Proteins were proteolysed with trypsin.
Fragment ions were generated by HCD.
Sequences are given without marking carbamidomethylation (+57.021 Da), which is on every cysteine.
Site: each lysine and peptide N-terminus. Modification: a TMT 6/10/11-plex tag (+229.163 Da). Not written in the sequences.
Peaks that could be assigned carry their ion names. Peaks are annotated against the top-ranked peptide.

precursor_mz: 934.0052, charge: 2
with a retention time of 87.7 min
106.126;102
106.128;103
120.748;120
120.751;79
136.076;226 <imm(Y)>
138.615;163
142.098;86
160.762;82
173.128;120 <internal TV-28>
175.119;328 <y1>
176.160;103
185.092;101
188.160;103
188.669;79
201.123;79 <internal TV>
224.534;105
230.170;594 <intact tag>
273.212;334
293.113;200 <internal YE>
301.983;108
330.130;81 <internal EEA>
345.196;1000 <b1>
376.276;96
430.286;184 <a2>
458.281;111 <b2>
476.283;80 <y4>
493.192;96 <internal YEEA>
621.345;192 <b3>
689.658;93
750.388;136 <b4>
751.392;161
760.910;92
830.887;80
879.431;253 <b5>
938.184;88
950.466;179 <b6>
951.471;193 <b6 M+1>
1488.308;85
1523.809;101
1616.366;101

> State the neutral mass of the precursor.
1865.996 Da, from (m/z − 1.00728) × 2.

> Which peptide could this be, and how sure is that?
DIYEEAIQTVTTVR, secure

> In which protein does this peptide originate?
Pre-mRNA-splicing factor syf1 homolog (fand, A1Z9G2), residues 275 to 288.

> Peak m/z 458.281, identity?
The peak at m/z 458.281 belongs to b2, i.e. the first 2 residues (DI), charge 1+.